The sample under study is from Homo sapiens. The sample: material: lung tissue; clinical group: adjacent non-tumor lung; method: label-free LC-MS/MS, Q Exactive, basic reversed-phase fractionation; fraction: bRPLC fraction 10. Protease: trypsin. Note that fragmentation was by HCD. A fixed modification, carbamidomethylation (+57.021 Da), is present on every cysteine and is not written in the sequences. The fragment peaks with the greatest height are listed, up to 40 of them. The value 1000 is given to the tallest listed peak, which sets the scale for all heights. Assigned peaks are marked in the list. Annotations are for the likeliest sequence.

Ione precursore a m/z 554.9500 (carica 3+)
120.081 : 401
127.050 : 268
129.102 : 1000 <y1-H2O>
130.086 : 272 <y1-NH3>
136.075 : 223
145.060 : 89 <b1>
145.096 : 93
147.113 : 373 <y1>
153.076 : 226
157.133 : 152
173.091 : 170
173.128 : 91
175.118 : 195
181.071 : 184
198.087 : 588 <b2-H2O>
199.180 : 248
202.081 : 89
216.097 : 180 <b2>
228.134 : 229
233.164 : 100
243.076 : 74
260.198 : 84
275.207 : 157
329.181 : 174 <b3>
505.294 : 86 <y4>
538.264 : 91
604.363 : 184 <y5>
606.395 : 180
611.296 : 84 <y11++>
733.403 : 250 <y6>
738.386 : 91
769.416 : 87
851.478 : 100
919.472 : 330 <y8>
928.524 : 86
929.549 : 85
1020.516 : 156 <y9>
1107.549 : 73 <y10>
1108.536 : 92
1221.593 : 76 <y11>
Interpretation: (+43.01)-TALINSTGEEVAMRK
Match probability: 90%
Modifications: carbamylation on the N-terminus
Monoisotopic mass: 1661.8407 Da
Intensity explained: 51%
Protein's organism: Homo sapiens